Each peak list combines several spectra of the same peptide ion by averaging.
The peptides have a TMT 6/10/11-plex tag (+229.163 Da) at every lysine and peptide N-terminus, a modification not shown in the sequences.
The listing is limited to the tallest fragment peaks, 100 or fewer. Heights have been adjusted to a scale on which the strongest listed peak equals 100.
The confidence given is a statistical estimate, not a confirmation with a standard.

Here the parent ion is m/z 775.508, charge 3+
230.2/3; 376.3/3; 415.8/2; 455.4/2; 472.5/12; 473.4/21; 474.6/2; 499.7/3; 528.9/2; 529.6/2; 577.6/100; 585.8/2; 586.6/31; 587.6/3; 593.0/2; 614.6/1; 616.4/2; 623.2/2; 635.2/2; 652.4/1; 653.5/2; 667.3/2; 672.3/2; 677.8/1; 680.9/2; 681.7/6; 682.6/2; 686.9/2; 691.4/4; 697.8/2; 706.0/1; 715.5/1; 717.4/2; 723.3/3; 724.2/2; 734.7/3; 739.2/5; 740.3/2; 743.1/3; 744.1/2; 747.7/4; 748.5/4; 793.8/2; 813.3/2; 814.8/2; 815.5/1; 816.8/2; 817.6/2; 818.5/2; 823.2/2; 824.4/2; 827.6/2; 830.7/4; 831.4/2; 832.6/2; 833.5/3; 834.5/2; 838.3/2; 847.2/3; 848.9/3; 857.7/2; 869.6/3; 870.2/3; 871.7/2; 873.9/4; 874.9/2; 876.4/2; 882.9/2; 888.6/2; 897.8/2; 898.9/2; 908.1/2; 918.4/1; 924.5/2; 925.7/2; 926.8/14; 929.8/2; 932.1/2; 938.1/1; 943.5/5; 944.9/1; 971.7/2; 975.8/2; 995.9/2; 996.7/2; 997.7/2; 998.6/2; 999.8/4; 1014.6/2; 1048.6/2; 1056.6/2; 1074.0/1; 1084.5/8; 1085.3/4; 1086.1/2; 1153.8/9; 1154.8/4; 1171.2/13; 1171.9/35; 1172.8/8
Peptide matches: {"KLNELDPLLKPK": "very high, 99%"}
Chemical formula: C97[13C]16H194N20[15N]4O26
Intensity explained: 54%
Cleavages seen: 6 of 11
Residues the ladder does not order: L2-N3, E4-D6, P7-L9
Marked peaks: {"577.6": "y6^2+", "1171.9": "b6", "586.6": "b6^2+", "473.4": "y2", "926.8": "b10^2+", "472.5": "b4^2+ or y4^2+", "1153.8": "y6 or b6-H2O", "1172.8": "b6 13C", "830.7": "y3", "376.3": "y1", "869.6": "y11^2+", "474.6": "y2 13C", "814.8": "b3"}

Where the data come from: This sample is of Zea mays origin. The data were collected using CID fragmentation. Fragment m/z values are accurate only to about 0.5.